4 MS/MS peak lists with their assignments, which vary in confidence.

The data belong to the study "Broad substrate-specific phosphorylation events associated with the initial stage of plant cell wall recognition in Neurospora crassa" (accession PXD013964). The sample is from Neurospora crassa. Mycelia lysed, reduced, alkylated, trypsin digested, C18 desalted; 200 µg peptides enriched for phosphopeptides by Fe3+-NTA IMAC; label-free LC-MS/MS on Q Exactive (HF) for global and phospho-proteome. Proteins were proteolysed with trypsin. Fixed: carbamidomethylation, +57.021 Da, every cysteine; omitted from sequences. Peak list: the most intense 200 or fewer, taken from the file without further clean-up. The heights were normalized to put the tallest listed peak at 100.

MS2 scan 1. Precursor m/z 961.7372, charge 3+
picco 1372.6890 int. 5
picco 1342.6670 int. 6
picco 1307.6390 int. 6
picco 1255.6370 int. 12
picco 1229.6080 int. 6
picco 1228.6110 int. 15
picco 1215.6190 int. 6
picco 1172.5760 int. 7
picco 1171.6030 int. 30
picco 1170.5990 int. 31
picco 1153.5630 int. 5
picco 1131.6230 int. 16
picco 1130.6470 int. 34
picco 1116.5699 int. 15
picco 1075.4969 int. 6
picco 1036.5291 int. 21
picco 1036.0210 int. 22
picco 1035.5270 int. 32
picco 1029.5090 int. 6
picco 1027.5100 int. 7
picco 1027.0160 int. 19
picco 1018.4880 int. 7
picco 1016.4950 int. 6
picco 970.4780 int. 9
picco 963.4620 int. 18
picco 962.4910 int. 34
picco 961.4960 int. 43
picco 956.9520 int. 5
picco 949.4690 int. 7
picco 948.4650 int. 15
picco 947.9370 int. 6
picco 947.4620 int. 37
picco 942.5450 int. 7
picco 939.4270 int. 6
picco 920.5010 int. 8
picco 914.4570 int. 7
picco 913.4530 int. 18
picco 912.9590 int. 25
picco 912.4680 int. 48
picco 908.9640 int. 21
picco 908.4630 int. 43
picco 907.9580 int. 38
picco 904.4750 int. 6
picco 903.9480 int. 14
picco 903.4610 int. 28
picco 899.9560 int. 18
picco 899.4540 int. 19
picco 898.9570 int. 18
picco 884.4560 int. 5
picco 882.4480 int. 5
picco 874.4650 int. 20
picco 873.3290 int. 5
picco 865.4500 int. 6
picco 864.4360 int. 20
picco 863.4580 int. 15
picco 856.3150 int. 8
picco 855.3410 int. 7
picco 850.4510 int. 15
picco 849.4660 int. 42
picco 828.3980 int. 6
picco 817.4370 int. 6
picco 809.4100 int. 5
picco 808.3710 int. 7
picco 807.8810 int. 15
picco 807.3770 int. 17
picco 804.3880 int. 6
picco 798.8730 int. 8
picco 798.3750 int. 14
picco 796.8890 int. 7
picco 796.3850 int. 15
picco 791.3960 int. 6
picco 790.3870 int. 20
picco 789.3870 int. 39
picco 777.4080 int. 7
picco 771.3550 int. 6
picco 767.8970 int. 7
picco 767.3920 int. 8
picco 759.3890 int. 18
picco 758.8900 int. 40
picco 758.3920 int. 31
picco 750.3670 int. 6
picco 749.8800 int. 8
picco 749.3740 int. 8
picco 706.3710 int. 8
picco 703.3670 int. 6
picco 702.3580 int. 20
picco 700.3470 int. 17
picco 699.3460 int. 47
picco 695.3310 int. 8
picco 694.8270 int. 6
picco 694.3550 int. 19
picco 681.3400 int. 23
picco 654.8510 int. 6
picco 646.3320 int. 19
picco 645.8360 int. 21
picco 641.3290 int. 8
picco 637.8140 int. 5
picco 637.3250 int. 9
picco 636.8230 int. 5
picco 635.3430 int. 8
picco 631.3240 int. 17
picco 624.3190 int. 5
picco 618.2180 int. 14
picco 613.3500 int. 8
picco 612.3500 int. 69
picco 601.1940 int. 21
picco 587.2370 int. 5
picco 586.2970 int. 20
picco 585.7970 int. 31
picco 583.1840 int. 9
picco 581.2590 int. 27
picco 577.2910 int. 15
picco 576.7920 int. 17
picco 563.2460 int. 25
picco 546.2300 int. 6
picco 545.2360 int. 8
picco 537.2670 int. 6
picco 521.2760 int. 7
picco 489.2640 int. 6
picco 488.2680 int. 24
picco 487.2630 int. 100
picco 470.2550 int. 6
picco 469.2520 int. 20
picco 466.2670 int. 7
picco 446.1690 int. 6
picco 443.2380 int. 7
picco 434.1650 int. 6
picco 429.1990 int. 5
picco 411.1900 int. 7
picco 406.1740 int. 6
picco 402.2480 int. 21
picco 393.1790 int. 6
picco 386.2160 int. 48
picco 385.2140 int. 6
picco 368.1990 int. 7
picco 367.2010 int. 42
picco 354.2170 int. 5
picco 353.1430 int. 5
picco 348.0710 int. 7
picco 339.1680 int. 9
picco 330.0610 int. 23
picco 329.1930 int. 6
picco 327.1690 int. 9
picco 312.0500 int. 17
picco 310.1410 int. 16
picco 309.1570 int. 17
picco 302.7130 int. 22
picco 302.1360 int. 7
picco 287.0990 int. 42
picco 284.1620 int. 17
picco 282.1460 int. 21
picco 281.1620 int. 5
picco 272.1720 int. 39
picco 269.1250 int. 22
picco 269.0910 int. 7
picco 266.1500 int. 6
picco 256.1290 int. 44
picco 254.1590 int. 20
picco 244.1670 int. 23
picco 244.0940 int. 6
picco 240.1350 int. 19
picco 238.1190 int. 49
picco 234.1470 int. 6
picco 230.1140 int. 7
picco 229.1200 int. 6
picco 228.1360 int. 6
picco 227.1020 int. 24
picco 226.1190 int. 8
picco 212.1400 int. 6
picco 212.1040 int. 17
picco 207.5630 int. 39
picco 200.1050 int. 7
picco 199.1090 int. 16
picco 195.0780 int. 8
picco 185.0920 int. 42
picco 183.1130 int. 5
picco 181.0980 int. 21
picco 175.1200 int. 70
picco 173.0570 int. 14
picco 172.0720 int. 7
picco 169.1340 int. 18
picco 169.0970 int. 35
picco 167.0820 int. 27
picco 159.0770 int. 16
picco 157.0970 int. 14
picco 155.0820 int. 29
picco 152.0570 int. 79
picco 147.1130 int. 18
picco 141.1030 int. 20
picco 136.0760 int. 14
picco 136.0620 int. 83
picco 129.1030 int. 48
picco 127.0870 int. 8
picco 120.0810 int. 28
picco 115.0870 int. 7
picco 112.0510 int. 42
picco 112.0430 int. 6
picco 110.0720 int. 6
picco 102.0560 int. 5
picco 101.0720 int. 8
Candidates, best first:
1. DGNFS(ph)DPGTPTTPGAPGT(ph)PRTPDTPNR: 0.70
2. DGNFS(ph)DPGTPTTPGAPGTPRT(ph)PDTPNR: 0.10
3. another sequence or form: 0.20
The doubt is over which residue is modified.
Labelled peaks (top candidate):
- 487.26: y4
- 175.12: y1
- 238.12: PGT-H2O internal
- 386.22: y3
- 699.35: y6
- 256.13: PGT internal
- 908.46: y18-H3PO4(2+) iso1
- 287.10: b3
- 758.89: y15-H3PO4(2+) iso1
- 907.96: y18-H3PO4(2+)
- 1035.53: y9-H2O
- 758.39: y15-H3PO4(2+)
- 120.08: immonium F
- 488.27: y4 iso1
- 681.34: y6-H2O
- 645.84: y12-H3PO4(2+)
- 908.96: y18-H3PO4(2+) iso2
- 1036.53: y9-H2O iso1
- 469.25: y4-H2O
- 646.33: y12-H3PO4(2+) iso1
- 759.39: y15-H3PO4(2+) iso2
- 700.35: y6 iso1
- 807.38: y15(2+)
- 807.88: y15(2+) iso1
- 798.38: y15-H2O(2+)
- 618.22: b6-H3PO4
- 173.06: b2
- 327.17: TPGA internal
- 798.87: y15-H2O(2+) iso1
- 226.12: PGA internal
- 695.33: y12(2+) iso1
- 269.09: b3-H2O
- 411.19: PDTP internal
- 406.17: a4
- 947.94: y18-H2O(2+)
- 694.83: y12(2+)
- 1075.50: y21-H2O(2+)
- 434.17: b4
- 470.26: y4-H2O iso1
- 873.33: b9-H3PO4
- 956.95: y18(2+)

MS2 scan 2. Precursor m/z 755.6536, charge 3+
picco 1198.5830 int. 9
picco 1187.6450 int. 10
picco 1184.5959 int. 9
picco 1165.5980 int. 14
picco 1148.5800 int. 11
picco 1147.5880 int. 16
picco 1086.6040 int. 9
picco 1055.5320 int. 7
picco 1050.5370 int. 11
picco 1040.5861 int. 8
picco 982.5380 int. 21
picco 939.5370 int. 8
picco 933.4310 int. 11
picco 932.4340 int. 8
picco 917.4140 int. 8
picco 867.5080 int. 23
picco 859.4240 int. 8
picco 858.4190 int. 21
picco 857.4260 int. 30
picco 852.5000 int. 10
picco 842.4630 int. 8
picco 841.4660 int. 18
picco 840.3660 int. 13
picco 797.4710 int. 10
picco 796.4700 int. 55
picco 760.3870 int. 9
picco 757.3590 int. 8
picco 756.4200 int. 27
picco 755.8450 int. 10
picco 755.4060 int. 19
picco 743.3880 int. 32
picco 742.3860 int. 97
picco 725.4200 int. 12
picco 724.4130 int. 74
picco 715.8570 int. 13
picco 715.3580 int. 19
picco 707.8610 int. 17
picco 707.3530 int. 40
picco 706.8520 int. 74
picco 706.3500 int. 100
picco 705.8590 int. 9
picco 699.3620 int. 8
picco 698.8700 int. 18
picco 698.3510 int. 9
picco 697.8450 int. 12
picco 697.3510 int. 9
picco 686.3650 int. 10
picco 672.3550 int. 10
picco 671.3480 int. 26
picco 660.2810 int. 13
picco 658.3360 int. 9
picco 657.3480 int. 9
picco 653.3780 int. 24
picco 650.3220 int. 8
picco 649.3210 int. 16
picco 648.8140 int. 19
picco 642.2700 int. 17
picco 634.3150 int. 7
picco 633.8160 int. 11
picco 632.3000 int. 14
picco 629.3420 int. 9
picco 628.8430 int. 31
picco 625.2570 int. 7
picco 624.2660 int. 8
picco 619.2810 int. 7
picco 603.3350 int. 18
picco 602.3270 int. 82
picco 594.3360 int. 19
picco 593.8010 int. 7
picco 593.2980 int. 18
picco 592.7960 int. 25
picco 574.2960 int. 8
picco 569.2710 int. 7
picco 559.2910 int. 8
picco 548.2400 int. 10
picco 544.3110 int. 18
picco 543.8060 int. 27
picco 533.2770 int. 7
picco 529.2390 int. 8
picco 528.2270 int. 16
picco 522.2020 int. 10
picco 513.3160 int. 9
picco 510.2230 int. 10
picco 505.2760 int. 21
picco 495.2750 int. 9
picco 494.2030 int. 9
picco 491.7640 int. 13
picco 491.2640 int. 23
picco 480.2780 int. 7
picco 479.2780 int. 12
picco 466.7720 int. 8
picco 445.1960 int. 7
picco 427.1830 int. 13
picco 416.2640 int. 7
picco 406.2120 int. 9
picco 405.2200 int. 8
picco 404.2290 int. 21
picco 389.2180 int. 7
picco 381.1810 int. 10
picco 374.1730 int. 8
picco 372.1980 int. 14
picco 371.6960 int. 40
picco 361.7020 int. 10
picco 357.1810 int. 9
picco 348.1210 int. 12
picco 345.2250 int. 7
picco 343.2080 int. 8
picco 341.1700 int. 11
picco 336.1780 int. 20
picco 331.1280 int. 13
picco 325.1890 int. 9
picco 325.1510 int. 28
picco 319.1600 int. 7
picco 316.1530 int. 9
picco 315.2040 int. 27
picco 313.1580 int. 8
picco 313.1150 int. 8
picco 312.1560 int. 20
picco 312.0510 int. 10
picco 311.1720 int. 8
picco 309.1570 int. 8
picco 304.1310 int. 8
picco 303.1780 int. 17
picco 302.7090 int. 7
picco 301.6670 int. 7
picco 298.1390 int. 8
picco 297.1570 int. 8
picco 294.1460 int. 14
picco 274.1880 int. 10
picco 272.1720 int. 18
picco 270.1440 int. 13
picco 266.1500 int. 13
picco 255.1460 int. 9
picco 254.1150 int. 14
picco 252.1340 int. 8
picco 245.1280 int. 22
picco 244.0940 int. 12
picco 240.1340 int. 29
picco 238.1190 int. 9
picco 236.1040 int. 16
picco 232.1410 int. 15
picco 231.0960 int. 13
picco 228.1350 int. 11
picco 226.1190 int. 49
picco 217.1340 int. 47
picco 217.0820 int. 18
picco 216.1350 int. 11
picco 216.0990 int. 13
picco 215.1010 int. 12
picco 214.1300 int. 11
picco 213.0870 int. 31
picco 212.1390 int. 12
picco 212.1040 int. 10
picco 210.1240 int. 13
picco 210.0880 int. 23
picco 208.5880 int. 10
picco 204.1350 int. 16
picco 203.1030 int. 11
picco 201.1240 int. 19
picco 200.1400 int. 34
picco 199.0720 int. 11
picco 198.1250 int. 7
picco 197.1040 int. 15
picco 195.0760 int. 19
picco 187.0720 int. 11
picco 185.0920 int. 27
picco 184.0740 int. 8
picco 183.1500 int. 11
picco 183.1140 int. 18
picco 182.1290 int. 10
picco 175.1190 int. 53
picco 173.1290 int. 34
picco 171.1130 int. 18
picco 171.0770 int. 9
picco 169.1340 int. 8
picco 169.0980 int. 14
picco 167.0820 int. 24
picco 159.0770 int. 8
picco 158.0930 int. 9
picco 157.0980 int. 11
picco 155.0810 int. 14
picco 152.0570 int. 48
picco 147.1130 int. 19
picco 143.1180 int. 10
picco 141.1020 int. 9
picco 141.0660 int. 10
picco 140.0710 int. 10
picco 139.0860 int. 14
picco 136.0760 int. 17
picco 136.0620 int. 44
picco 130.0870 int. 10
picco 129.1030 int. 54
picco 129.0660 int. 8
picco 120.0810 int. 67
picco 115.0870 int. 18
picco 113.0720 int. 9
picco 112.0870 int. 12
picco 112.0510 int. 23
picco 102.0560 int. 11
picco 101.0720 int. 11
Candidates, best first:
1. ETVDTNPFPS(ph)SAVAS(ph)PTTAGR: 0.55
2. ETVDTNPFPSS(ph)AVAS(ph)PTTAGR: 0.45
The doubt is over which residue is modified.
Species: Neurospora crassa
Labelled peaks (top candidate):
- 742.39: y8-H3PO4
- 602.33: y6
- 120.08: immonium F
- 175.12: y1
- 371.70: y8-H3PO4(2+)
- 743.39: y8-H3PO4 iso1
- 213.09: b2-H2O
- 671.35: y7-H3PO4
- 505.28: y5
- 404.23: y4
- 336.18: y7-H3PO4(2+)
- 312.16: b3-H2O
- 841.47: y9-H3PO4
- 603.34: y6 iso1
- 642.27: b6-H2O
- 303.18: y3
- 528.23: b5-H2O
- 232.14: y2
- 372.20: y8-H3PO4(2+) iso1
- 632.30: y13-H3PO4(2+)
- 840.37: y8
- 660.28: b6
- 231.10: b2
- 427.18: b4-H2O
- 331.13: DTN internal
- 112.09: immonium R-NH3
- 214.13: y2-H2O
- 203.10: a2
- 102.06: a1
- 672.36: y7-H3PO4 iso1
- 158.09: y1-NH3
- 316.15: TVD internal
- 298.14: TVD-H2O internal
- 313.12: DTN-H2O internal
- 313.16: b3-H2O iso1
- 842.46: y9-H3PO4 iso1
- 301.67: y6(2+)
- 445.20: b4

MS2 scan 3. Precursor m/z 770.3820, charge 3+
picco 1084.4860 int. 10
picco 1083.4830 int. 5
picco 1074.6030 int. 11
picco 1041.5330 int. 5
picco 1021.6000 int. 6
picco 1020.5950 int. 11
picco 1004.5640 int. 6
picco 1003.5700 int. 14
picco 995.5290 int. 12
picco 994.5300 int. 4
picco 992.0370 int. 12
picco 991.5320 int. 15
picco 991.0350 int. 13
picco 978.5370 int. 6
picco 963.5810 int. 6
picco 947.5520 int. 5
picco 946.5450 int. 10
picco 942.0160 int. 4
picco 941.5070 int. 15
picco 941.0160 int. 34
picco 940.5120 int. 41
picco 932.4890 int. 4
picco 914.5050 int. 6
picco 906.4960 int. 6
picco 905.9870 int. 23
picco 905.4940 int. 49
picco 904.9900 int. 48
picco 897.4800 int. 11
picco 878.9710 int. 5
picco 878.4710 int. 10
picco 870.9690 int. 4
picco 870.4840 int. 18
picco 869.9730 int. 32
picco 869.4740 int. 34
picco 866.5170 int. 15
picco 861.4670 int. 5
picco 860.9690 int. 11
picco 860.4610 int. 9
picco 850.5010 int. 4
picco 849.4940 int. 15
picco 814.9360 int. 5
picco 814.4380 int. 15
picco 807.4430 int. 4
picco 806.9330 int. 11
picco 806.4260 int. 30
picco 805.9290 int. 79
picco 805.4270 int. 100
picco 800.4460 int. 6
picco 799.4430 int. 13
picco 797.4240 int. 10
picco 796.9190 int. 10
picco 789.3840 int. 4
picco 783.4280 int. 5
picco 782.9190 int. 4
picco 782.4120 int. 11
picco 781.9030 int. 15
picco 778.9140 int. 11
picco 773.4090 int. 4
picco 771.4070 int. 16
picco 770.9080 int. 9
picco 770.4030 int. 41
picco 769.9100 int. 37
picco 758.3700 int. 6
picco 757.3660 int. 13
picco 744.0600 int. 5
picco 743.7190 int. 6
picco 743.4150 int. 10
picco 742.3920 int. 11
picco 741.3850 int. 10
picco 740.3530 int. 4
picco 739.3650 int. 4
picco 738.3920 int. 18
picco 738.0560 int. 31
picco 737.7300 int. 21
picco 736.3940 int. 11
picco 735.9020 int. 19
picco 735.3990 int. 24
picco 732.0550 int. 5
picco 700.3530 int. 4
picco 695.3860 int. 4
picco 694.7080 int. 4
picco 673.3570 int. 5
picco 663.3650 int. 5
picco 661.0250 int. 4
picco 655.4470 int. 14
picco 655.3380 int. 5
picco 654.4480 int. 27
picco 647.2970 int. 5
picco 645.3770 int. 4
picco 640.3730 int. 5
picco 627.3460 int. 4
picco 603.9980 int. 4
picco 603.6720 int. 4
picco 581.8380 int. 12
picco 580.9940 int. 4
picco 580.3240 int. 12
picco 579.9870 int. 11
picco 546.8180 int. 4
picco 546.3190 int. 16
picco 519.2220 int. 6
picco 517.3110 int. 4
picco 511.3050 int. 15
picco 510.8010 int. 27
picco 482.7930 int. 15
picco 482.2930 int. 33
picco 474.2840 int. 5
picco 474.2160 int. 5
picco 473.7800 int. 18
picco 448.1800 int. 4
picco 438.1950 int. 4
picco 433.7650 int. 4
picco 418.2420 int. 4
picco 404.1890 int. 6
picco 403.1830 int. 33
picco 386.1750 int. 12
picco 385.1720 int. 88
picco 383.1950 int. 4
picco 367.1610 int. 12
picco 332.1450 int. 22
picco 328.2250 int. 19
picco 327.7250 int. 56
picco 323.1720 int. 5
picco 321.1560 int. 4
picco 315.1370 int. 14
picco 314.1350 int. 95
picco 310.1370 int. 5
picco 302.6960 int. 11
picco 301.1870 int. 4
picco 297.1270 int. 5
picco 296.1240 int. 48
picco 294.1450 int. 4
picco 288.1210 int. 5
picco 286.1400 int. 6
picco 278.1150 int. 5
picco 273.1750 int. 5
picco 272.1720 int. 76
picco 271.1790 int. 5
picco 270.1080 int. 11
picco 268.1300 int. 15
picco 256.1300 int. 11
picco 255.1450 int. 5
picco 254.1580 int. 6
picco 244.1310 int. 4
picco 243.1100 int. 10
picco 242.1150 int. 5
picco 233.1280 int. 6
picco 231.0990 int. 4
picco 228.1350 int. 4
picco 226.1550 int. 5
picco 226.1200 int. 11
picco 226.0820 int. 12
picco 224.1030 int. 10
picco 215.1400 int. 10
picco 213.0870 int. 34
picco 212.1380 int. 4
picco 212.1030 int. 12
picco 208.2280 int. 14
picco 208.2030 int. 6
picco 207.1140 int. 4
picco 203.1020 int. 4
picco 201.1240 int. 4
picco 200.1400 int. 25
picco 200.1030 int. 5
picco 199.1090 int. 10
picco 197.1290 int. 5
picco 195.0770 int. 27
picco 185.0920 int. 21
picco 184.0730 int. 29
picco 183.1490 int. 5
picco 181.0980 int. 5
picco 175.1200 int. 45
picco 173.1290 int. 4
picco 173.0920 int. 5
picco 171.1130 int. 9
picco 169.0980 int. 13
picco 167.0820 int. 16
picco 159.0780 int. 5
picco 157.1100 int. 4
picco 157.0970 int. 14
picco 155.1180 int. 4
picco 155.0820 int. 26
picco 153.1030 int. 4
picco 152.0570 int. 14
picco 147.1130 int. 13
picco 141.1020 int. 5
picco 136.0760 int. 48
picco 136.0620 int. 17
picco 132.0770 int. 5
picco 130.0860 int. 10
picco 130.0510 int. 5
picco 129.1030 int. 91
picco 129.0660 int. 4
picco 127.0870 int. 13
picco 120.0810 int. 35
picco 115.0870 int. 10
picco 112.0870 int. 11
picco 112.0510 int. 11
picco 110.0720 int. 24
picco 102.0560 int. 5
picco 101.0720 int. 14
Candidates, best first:
1. (ac)-STTAAKAS(ph)GSYAAGPPDILRPR: 0.98
Elemental formula: C96H158N29O35P
Explained intensity: 55%
Species: Neurospora crassa
Residues whose order the peaks leave open: K6-A7, G9-S10, P16-D17, L19-R20
Labelled peaks:
- 805.43: y16-H3PO4(2+)
- 314.14: b3-H2O
- 385.17: b4-H2O
- 805.93: y16-H3PO4(2+) iso1
- 272.17: y2
- 327.73: y5(2+)
- 905.49: y18-H3PO4(2+) iso1
- 904.99: y18-H3PO4(2+)
- 136.08: immonium Y
- 175.12: y1
- 940.51: y19-H3PO4(2+)
- 941.02: y19-H3PO4(2+) iso1
- 869.47: y17-H3PO4(2+)
- 213.09: b2-H2O
- 482.29: y8(2+)
- 403.18: b4
- 869.97: y17-H3PO4(2+) iso1
- 806.43: y16-H3PO4(2+) iso2
- 654.45: y5
- 510.80: y9(2+)
- 155.08: GP internal
- 200.14: AK internal
- 735.40: y14(2+)
- 332.15: b3
- 737.73: precursor-H3PO4(3+)
- 328.23: y5(2+) iso1
- 735.90: y14(2+) iso1
- 473.78: y8-NH3(2+)
- 546.32: y10(2+)
- 482.79: y8(2+) iso1
- 511.31: y9(2+) iso1
- 866.52: y7
- 991.53: y20-H3PO4(2+) iso1
- 849.49: y7-NH3
- 101.07: AG-CO internal
- 1003.57: y9-NH3
- 315.14: b3-H2O iso1
- 655.45: y5 iso1
- 991.04: y20-H3PO4(2+)
- 127.09: GP-CO internal
- 992.04: y20-H3PO4(2+) iso2
- 367.16: GPPD internal
- 581.84: y11(2+)
- 386.18: b4-H2O iso1
- 112.09: immonium R-NH3
- 1074.60: y10-NH3
- 226.12: AGP internal
- 1020.60: y9
- 806.93: y16-H3PO4(2+) iso3
- 946.55: y8-NH3
- 963.58: y8
- 1021.60: y9 iso1
- 404.19: b4 iso1
- 200.10: AAG internal
- 474.22: b5
- 102.06: a1
- 323.17: AGPP internal
- 173.09: TA internal
- 271.18: y4(2+)
- 273.18: y2 iso1
- 474.28: y8-NH3(2+) iso1
- 663.37: y12(2+)
- 673.36: b7
- 255.15: y2-NH3
- 655.34: b7-H2O
- 947.55: y8-NH3 iso1
- 130.05: b1
- 157.11: y1-H2O
- 850.50: y7-NH3 iso1
- 546.82: y10(2+) iso1
- 203.10: a2
- 244.13: TAA internal
- 433.77: y7(2+)
- 231.10: b2
- 129.07: AG internal

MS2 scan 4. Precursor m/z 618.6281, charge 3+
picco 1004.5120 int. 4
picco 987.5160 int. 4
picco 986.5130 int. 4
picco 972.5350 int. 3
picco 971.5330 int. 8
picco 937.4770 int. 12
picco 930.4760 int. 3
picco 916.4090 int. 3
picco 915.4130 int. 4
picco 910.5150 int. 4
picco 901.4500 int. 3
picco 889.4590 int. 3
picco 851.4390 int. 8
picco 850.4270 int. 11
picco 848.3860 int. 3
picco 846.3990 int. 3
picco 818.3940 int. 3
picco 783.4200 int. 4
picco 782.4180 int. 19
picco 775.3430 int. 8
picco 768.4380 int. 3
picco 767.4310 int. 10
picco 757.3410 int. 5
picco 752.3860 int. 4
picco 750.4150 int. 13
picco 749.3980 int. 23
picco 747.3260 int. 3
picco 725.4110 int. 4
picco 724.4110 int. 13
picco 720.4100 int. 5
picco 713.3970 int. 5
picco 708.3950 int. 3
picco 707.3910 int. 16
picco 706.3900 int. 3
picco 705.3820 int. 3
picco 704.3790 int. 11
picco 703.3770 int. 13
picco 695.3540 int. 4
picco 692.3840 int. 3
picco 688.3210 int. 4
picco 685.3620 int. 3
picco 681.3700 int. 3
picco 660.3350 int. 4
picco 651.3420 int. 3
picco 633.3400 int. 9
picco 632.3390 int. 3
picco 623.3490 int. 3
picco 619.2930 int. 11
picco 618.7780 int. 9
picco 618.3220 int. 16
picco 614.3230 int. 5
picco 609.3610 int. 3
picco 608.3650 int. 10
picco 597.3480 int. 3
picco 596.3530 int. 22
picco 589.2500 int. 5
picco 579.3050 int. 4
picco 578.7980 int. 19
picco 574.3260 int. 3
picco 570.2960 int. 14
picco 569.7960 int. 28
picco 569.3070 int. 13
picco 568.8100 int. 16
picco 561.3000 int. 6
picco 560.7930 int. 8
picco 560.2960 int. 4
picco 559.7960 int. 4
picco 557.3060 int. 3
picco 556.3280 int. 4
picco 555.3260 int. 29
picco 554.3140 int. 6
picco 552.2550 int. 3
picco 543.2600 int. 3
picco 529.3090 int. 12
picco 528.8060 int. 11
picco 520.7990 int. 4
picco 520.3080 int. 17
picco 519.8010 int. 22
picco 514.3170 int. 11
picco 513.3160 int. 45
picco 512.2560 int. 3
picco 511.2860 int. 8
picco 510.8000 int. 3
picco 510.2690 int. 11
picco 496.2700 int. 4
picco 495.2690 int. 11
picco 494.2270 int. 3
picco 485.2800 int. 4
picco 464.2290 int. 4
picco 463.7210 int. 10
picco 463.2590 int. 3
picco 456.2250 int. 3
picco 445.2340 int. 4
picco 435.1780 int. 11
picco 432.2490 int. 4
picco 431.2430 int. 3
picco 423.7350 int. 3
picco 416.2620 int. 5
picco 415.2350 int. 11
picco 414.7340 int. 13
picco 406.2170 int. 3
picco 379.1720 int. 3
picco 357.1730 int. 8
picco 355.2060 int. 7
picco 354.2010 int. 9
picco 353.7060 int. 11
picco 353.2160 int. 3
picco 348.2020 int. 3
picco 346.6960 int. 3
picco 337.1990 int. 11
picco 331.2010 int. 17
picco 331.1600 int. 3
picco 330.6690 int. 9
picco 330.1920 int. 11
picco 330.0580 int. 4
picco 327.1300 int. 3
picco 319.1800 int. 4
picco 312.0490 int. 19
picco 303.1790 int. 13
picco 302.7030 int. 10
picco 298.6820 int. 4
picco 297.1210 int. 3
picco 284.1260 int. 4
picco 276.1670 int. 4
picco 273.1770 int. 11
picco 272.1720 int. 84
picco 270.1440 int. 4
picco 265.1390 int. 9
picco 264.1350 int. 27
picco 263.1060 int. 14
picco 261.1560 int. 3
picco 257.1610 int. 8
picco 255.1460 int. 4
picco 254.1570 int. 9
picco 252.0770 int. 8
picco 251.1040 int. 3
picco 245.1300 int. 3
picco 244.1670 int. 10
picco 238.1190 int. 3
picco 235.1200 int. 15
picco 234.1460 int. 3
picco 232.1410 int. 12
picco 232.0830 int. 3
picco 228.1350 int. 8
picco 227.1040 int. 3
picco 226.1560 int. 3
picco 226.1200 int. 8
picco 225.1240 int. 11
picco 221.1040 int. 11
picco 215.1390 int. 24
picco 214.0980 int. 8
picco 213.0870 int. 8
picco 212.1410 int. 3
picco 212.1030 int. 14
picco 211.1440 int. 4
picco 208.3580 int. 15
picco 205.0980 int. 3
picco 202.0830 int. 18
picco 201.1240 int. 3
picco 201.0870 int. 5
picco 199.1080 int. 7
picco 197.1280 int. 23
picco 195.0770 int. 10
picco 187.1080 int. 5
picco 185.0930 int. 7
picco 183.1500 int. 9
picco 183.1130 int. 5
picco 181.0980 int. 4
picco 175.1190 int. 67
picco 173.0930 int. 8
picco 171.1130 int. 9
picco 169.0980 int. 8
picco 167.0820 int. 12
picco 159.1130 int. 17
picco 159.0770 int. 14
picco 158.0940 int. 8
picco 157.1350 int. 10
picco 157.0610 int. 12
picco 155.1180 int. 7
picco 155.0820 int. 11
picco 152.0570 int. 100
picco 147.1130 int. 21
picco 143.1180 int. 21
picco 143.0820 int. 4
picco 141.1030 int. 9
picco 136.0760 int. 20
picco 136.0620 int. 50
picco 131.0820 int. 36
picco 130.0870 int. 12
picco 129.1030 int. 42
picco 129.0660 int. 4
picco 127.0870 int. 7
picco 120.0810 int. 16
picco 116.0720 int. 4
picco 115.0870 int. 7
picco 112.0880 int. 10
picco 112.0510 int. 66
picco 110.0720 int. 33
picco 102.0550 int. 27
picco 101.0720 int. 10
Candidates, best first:
1. SAPRTPGVS(ph)VQT(ph)PLAGR: 0.75
2. SAPRT(ph)PGVSVQT(ph)PLAGR: 0.20
The doubt is over which residue is modified.
Species: Neurospora crassa
Labelled peaks (top candidate):
- 175.12: y1
- 513.32: y5
- 131.08: a2
- 749.40: b8-NH3
- 596.35: y6-H3PO4
- 159.08: b2
- 724.41: y7-H3PO4
- 303.18: y3
- 232.14: y2
- 495.27: b5-H2O
- 514.32: y5 iso1
- 112.09: immonium R-NH3
- 101.07: immonium Q
- 158.09: y1-NH3
- 228.14: a3
- 257.16: y5(2+)
- 416.26: y4
- 725.41: y7-H3PO4 iso1
- 496.27: b5-H2O iso1
- 298.68: y6-H3PO4(2+)
- 915.41: b9-H2O
- 238.12: b3-H2O
- 916.41: b9-H2O iso1